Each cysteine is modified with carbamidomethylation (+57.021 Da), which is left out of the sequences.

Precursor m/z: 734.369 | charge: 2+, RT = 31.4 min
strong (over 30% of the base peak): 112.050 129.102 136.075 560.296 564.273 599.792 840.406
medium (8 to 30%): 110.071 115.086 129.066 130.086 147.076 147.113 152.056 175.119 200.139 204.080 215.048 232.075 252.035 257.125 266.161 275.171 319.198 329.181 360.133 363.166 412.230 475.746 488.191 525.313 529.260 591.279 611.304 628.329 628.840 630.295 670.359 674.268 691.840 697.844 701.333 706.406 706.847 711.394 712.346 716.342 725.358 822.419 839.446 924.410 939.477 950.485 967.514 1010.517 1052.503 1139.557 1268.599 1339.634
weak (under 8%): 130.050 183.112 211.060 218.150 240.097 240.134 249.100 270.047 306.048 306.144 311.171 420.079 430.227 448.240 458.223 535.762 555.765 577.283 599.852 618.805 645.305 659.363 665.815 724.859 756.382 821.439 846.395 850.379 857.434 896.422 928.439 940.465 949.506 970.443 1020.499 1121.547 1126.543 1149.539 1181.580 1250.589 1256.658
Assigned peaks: 147.11 is y1 +K | 218.15 is y2 +A | 319.20 is y3 +T | 448.24 is y4 +E | 611.30 is y5 +Y | 712.35 is y6 +T | 840.41 is y8 +GA | 939.48 is y9 +V | 1010.52 is y10 +A | 1139.56 is y11 +E | 1268.60 is y12 +E | 1339.63 is y13 +A | 200.14 is b2 +KA | 329.18 is b3 +E | 458.22 is b4 +E | 529.26 is b5 +A | 628.33 is b6 +V | 756.38 is b8 +GA | 857.43 is b9 +T | 1020.50 is b10 +Y | 1149.54 is b11 +E | 1250.59 is b12 +T | 129.10 is y1-H2O | 130.09 is y1-NH3 | 430.23 is y4-H2O | 1121.55 is y11-H2O | 183.11 is b2-NH3 | 311.17 is b3-H2O | 725.36 is precursor-H2O^2 | 136.08 is Imm-Y
Best hit: KAEEAVGATYETAK
How sure: 0.99
Modifications: none
Share of listed intensity explained: 35%
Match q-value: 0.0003

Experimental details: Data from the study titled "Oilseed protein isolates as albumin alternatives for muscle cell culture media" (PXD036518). Conditions of this sample: organism: Brassica napus; material: rapeseed protein isolate; extract: alkaline extraction, acid precipitation, soluble at pH 7.2, ultrafiltration 3 kDa. Peptides were produced with trypsin as the protease. Acquisition details: instrument Orbitrap Exploris 480, fragmentation HCD.